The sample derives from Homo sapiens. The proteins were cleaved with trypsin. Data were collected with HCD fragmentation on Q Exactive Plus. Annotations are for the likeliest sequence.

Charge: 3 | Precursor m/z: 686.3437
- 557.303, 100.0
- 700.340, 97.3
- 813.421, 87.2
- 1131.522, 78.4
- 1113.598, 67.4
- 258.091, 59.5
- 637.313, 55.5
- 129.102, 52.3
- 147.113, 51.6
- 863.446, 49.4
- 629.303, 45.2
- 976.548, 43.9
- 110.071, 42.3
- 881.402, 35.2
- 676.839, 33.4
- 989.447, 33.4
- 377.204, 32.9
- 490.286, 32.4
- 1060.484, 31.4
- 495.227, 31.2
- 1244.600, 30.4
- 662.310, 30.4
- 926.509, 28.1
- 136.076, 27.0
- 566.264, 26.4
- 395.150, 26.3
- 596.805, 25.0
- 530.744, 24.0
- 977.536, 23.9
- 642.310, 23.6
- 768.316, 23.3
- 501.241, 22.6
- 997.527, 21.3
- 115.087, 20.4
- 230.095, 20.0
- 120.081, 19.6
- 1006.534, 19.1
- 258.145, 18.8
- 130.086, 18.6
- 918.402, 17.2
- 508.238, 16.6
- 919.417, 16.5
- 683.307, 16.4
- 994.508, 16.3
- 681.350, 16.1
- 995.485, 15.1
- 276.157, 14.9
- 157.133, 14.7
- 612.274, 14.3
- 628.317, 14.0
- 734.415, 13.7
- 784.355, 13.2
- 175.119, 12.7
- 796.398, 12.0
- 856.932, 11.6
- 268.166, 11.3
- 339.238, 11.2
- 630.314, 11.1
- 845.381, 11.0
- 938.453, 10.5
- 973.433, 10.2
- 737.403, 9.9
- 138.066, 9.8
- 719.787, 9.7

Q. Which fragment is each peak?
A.
495.227 b9 2+
501.241 y4
530.744 b10 2+
566.264 b11 2+
612.274 y5-NH3
629.303 y5
642.310 b6-H2O
683.307 y6-NH3
700.340 y6
796.398 y7-NH3
813.421 y7
918.402 b8
926.509 y8
989.447 b9
1060.484 b10
1131.522 b11
1244.600 b12

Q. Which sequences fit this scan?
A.
1. KSESEVEEAAAIIAQRPDN (99%)

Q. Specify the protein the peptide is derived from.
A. Drebrin (DBN1, Q16643), residues 271 to 289.

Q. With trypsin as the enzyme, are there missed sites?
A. 1: after K1.

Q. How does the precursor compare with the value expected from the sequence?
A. Calculated m/z: 686.3430; error: +1.0 ppm.